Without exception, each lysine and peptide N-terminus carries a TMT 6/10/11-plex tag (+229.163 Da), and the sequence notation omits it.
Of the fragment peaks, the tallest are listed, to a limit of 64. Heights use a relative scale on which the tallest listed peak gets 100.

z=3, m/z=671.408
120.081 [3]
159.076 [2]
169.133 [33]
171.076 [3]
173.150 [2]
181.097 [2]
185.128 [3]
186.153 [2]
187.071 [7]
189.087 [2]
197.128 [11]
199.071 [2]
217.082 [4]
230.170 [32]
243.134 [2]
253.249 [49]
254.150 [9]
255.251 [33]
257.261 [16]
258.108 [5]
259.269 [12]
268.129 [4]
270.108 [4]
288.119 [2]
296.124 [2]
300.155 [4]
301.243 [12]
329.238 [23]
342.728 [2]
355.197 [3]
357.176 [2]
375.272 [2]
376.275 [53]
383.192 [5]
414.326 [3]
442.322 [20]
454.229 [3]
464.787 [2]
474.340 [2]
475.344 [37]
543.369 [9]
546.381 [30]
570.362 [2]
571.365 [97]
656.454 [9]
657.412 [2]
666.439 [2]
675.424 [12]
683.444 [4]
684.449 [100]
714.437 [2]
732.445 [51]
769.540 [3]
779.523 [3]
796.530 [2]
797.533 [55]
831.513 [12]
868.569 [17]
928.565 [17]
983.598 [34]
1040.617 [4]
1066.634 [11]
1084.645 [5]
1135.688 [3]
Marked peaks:
y1 376.275
y2 475.344
y3 546.381
y4 675.424
y5 732.445
y6 831.513
y7 928.565
y7 2+ 464.787
b1 329.238
b2 442.322
b3 571.365
b4 684.449
b5 797.533
b6 868.569
b7 983.598
b8 1084.645
y4-H2O 657.412
y5-H2O 714.437
b4-H2O 666.439
b5-H2O 779.523
b8-H2O 1066.634
a1 301.243
a2 414.326
a3 543.369
a4 656.454
a5 769.540
int AD-CO 159.076
int PV-CO 169.133
int LA 185.128
int AD 187.071
int DT-CO 189.087
int PV 197.128
int DT-H2O 199.071
int DT 217.082
int IE 243.134
int PVG 254.150
int GEA 258.108
int ADT-H2O 270.108
int ADT 288.119
int LAD 300.155
int TPVG 355.197
int VGEA 357.176
int PVGE 383.192
int PVGEA 454.229
cleaved tag 230.170
Possible identities:
  VIEILADTPVGEAVK (confidence 0.99)
Mods: only the fixed ones
Molecular formula: C86[13C]8H160N18[15N]2O27
Theoretical neutral mass: 2011.1971 Da
Matched intensity: 84%
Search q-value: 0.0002
Protein: SNF1- protein kinase regulatory subunit gamma-1-like (KIW84_023623, A0A9D5BC72)
Protein positions: 63-77
Residues the ladder does not order: none

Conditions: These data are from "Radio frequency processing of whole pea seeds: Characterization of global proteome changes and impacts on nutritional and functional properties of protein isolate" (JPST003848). The origin of the sample is Lathyrus oleraceus subsp. oleraceus. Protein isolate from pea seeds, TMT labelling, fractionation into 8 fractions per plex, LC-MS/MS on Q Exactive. Sample details: material: seed protein isolate. Proteins were cut into peptides with trypsin. Data acquired on Q Exactive.